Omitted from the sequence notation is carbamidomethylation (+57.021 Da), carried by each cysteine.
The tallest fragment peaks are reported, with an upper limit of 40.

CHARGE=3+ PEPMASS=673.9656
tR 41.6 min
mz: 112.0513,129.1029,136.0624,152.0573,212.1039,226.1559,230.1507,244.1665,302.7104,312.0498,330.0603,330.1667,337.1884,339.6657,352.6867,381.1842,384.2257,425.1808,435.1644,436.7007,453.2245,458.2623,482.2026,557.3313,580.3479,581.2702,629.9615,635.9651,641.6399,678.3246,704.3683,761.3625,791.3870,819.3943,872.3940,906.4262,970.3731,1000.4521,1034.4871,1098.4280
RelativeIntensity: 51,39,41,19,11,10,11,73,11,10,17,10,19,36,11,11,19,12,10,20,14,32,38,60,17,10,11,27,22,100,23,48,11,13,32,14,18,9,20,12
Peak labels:
244.1665  y2
425.1808  y3
482.2026  y4
581.2702  y5
678.3246  y6
339.6657  y6++
230.1507  b2
458.2623  b4
557.3313  b5
704.3683  b6
352.6867  b6++
453.2245  b8++
129.1029  y1-H2O
226.1559  y2-H2O
384.2257  y4-H3PO4
580.3479  y6-H3PO4
761.3625  y7-H3PO4
381.1842  y7-H3PO4++
970.3731  y8-NH3
1098.4280  y9-NH3
330.1667  TEV internal
435.1644  T(+79.97)PVG internal
Call: KTEVVM(+15.99)NSQQT(+79.97)PVGT(+79.97)PK [99%]
Error: -1.8 ppm
Intensity explained: 63%
Bond coverage: 10 of 16
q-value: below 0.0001
Source protein: Paralemmin-1 (PALM, O75781)
Location: 131-147
Precursor neutral mass: 2018.875 Da
Order not fixed by the main ion series: K1-T2, E3-V4, N7-S8, Q9-T11, P16-K17

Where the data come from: Organism: Homo sapiens. Sample details: material: brain tissue, perirhinal cortex; clinical group: Alzheimer's disease (Braak stage III-IV); extract: Fe(III)-IMAC phosphopeptide enrichment. Cleaved with trypsin. The spectra come from Q Exactive HF, and fragmentation was by HCD.